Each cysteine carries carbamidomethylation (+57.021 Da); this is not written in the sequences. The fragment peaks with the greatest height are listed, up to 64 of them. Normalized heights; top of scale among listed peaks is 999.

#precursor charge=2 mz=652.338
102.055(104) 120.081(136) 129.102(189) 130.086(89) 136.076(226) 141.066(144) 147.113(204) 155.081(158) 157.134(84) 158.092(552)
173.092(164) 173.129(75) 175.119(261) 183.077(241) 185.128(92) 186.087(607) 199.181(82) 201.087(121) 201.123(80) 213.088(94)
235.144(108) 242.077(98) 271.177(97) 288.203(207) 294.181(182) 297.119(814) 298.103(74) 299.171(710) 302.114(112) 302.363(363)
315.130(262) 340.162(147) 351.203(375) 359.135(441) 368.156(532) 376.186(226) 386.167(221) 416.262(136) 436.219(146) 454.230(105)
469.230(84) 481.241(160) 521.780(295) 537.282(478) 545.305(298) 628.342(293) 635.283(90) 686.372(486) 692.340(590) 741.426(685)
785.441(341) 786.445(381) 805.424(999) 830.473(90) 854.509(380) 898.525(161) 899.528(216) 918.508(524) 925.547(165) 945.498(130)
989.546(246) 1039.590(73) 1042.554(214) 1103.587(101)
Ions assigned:
y1: 175.119
y2: 288.203
y3: 416.262
y4: 545.305
y5: 692.340
y6: 805.424
y7: 918.508
y8: 989.546
y9: 1103.587
b2: 201.087
b3: 315.130
b4: 386.167
y1-NH3: 158.092
y2-NH3: 271.177
y5-CH4SO: 628.342
y6-CH4SO: 741.426
y7-CH4SO: 854.509
y8-CH4SO: 925.547
y9-CH4SO: 1039.590
b2-H2O: 183.077
b3-H2O: 297.119
b3-NH3: 298.103
b4-H2O: 368.156
b5-H2O: 481.241
a1: 102.055
a2: 173.092
internal-AL-CO: 157.134
internal-AL: 185.128
internal-AN: 186.087
internal-NAL: 299.171
Interpretation: EANALLM[Oxidation]EQLR
Chance of being right: 99%
Alternative assignments: none close
Formula: C54H94N16O19S; Calculated monoisotopic mass: 1302.6602 Da; Neutral mass: 1302.661 Da; Stretches of unproven order: E1-A2

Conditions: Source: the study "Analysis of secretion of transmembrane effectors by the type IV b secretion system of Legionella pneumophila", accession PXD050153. The sample originates from Legionella pneumophila. Cleavage enzyme: trypsin. Instrument = Q Exactive; fragmentation = HCD.